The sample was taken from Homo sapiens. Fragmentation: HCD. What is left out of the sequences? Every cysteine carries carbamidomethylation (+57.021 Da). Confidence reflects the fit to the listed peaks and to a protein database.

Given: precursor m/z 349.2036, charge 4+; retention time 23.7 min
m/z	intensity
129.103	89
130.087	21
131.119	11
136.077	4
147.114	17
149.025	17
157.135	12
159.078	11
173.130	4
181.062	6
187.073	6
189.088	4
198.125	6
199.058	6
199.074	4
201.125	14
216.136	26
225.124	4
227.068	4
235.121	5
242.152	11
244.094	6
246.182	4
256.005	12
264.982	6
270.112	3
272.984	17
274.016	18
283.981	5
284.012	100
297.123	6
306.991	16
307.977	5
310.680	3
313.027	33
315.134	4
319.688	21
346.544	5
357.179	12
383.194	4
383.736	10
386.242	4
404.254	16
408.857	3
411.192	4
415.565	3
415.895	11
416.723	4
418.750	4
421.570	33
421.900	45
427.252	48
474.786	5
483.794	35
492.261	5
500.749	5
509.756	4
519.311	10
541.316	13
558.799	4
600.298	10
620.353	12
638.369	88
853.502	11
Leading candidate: LQDALSKPHGTVK
P(correct): 99%
Calculated mass: 1392.7725 Da | Share of listed intensity explained: 48% | Protein: Aspartate--tRNA ligase, mitochondrial (DARS2, Q6PI48) | Protein positions: 356-368 | Species: Homo sapiens | Neutral mass: 1392.785 Da | Residues the ladder does not order: L1-Q2, G10-T11
Identified fragments:
147.114  y1
246.182  y2
404.254  y4
541.316  y5
638.369  y6
319.688  y6(2+)
383.736  y7(2+)
853.502  y8
427.252  y8(2+)
483.794  y9(2+)
519.311  y10(2+)
346.544  y10(3+)
242.152  b2
357.179  b3
129.103  y1-18
130.087  y1-17
386.242  y4-18
620.353  y6-18
310.680  y6-18(2+)
474.786  y9-18(2+)
225.124  b2-17
411.192  b4-17
315.134  int(QDA)
492.261  int(PHGTV)